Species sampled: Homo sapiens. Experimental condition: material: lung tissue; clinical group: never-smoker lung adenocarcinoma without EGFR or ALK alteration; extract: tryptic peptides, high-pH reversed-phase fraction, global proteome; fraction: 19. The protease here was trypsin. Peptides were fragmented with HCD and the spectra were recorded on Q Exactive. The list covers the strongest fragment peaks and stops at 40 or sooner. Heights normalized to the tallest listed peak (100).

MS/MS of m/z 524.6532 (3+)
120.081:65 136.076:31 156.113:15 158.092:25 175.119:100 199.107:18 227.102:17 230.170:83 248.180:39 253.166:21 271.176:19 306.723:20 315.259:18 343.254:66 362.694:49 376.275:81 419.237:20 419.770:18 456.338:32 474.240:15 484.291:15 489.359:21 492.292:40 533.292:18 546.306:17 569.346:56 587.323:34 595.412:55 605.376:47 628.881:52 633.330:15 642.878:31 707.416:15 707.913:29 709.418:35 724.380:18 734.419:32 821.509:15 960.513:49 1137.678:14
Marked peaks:
- y1 +R, 175.119
- y4 +GFL, 492.292
- y5 +L, 605.376
- y6 +E, 734.419
- y8 +PE, 960.513
- b1 +[TMT6plex]-I, 343.254
- b2 +L, 456.338
- b3(2+) +R, 306.723
- b5(2+) +PE, 419.770
- b6(2+) +E, 484.291
- b8 +LG, 1137.678
- b8(2+), 569.346
- b9(2+) +F, 642.878
- y1-NH3, 158.092
- y2-NH3, 271.176
- b3-NH3, 595.412
- b5-NH3, 821.509
- a1, 315.259
- PE-CO internal, 199.107
- PE internal, 227.102
- immonium F, 120.081
- tag ion, 230.170
Call: [TMT6plex]-ILRPEELGFLR [confident]
Calculated mass: 1570.9398 Da | Share of listed intensity explained: 61% | Backbone bonds with an ion: 9 of 10 | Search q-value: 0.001 | Source protein: ATP-dependent RNA helicase DDX18 (DDX18, Q9NVP1) | Species: Homo sapiens | Precursor neutral mass: 1570.938 Da | Cleavage: one end was not made by the enzyme